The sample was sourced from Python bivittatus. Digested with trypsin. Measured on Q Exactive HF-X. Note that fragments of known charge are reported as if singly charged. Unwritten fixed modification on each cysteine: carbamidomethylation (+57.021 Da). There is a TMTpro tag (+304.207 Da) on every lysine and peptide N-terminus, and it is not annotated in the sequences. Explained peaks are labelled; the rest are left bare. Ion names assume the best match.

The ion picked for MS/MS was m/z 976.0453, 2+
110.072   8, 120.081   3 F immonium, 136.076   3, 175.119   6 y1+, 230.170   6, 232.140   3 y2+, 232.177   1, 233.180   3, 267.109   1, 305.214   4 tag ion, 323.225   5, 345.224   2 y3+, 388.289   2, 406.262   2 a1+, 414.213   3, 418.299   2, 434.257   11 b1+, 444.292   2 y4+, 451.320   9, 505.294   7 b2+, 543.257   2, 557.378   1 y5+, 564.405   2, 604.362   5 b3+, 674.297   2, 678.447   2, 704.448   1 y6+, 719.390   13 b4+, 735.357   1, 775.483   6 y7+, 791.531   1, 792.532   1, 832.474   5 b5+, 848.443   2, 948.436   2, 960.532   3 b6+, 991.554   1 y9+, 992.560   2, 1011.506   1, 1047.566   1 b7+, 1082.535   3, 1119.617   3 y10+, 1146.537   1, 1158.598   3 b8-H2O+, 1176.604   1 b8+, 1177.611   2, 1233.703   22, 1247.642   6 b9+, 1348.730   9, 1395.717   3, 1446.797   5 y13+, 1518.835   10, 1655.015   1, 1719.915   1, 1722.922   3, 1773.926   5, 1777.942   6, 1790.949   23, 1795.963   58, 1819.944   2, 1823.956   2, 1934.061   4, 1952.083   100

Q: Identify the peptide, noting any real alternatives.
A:
1. EAVDLQSEAFIVIGR | high, 99%